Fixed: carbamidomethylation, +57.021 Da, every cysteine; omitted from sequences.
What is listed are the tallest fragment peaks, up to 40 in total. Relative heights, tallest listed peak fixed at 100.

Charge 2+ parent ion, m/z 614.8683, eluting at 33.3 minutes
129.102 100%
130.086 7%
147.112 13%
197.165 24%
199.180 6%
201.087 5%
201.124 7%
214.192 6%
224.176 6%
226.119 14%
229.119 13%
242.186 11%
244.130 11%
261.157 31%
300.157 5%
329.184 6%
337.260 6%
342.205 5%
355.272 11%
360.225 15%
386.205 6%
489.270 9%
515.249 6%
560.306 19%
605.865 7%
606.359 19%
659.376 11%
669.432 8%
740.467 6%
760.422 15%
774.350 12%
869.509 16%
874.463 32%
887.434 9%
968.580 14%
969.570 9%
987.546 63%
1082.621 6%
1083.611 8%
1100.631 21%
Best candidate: KILNLSGNELK (confident)
Molecular formula: C54H97N15O17
Error: +2.7 ppm
Backbone bonds with an ion: 6 of 10
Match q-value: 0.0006
Protein's organism: Homo sapiens
Cleavage: one end was not made by the enzyme
Residues whose order the peaks leave open: L5-S6, G7-L10
Annotated peaks:
129.10  y1-18
130.09  y1-17
147.11  y1
201.12  LS internal
214.19  a2
224.18  b2-18
242.19  b2
337.26  b3-18
355.27  b3
560.31  y5
605.87  p-18^2
606.36  p-17^2
669.43  b6
760.42  y7
874.46  y8
987.55  y9
1082.62  b10
1083.61  y10-17
1100.63  y10

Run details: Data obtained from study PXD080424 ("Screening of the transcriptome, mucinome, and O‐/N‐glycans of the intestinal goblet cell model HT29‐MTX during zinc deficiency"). Sample origin: Homo sapiens. Proteolytic enzyme: trypsin. Instrument: Orbitrap Eclipse (fragmentation by HCD).